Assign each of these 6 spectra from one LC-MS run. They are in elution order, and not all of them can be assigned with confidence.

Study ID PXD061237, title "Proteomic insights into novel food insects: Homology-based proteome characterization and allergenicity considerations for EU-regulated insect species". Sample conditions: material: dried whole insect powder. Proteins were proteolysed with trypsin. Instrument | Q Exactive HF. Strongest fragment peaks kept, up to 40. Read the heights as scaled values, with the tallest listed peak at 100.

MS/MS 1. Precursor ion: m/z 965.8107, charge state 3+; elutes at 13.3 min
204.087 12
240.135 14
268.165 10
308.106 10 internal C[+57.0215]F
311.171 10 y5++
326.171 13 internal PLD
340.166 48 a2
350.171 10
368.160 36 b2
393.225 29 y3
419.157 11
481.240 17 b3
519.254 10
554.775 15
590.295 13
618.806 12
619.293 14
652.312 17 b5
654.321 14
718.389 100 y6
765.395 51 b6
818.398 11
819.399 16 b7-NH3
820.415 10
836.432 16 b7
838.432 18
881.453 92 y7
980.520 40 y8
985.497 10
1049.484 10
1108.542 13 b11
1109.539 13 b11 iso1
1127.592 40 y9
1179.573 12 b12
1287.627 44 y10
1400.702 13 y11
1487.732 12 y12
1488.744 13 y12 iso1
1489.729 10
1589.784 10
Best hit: [+57.0215]-YFLGNLASGGAAGATSLC[+57.0215]FVYPLDFAR
Conf.: moderate
Other candidates: -

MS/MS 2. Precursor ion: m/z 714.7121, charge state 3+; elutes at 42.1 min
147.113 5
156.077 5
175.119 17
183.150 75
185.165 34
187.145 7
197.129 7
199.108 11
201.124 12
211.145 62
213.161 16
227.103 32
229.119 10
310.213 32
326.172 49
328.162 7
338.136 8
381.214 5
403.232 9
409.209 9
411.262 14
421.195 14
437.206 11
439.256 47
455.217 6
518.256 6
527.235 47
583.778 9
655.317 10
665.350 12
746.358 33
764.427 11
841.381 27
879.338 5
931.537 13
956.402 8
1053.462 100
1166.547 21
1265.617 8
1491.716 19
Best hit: unknown

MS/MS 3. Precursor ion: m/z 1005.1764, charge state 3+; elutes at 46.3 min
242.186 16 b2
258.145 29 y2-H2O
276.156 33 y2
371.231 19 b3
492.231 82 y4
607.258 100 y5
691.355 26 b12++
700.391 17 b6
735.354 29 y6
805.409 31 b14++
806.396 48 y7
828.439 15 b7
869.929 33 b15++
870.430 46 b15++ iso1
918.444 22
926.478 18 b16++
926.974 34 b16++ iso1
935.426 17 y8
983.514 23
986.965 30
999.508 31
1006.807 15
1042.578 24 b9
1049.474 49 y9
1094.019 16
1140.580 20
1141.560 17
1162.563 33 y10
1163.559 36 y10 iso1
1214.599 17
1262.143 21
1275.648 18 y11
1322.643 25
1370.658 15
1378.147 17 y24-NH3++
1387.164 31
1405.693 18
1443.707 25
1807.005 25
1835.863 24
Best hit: KLESELQTLHSDLDELLNEAKN[+0.9840]SEEK
Conf.: very strong
Other candidates: -
Modifications: deamidation on N22; Precursor mass error: +9.9 ppm; Share of listed intensity explained: 67%

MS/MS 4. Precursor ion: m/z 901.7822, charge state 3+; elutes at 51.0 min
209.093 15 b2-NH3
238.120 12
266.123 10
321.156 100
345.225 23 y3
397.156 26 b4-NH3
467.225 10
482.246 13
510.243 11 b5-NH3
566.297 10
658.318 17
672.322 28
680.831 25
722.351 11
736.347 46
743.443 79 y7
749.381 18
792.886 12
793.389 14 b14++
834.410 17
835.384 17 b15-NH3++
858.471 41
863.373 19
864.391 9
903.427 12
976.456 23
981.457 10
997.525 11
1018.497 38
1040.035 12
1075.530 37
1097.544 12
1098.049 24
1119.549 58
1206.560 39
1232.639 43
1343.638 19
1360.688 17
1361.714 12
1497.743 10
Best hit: QPGMID[-18.0106]SHLVM[+15.9949]HQLTC[+57.0215]NGVLEGIR
Conf.: very weak
Other candidates: QPGMIDS[-18.0106]HLVM[+15.9949]HQLTC[+57.0215]NGVLEGIR [very weak]

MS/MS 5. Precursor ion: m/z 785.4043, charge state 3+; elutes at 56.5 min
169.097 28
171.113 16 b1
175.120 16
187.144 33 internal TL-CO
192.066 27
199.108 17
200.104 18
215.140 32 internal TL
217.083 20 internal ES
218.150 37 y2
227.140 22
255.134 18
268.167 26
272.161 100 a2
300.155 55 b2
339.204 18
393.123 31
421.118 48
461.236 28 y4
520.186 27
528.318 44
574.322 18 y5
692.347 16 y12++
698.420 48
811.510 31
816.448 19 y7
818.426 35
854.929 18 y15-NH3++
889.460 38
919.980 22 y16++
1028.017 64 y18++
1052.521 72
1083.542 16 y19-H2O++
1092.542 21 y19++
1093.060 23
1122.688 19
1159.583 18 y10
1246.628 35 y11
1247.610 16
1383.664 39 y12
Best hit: [+57.0215]-LESELQTLHSDLDELLNEAK
Conf.: moderate
Other candidates: -

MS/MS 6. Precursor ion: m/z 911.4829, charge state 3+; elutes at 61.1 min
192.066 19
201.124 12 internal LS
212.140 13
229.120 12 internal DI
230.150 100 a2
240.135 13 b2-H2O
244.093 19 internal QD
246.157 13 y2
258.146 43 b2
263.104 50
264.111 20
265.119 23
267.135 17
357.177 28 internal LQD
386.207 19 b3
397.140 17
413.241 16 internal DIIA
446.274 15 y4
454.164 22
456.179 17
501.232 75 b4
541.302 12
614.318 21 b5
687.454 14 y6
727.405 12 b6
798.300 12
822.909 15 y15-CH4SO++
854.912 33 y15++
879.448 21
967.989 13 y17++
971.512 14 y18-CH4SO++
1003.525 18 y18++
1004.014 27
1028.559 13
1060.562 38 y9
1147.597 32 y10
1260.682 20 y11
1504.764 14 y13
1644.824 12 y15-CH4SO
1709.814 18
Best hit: [+57.0215]-SLQDIIAILGM[+15.9949]DELSEEDKLTVAR
Conf.: moderate
Other candidates: -